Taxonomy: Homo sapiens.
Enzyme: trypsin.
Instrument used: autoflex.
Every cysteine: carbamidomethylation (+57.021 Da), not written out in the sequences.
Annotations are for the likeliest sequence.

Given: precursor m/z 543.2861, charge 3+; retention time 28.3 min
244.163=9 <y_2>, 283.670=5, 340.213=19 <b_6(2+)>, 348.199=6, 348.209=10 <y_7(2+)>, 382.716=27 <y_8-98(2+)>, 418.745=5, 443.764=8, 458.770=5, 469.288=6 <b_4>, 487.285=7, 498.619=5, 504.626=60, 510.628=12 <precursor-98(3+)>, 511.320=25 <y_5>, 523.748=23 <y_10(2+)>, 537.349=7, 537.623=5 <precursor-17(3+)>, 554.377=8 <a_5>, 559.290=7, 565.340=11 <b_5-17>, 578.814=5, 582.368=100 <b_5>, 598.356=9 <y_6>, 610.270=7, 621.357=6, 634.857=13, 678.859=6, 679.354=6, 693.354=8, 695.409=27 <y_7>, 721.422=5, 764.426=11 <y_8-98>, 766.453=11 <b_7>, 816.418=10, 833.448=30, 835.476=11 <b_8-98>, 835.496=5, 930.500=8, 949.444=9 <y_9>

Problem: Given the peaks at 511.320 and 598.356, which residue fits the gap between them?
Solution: The step is 87.036; serine (S) has residue mass 87.032 and matches it.

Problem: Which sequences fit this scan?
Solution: KRPSLPSS(+79.97)PSPGLPK
Confidence: firm

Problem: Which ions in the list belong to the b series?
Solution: b4, b5, b6 and b7.

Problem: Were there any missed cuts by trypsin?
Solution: 1, namely after K1.

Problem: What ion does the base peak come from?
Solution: The peak at m/z 582.368 comes from b_5, that is, the first 5 residues (KRPSL), charge 1+.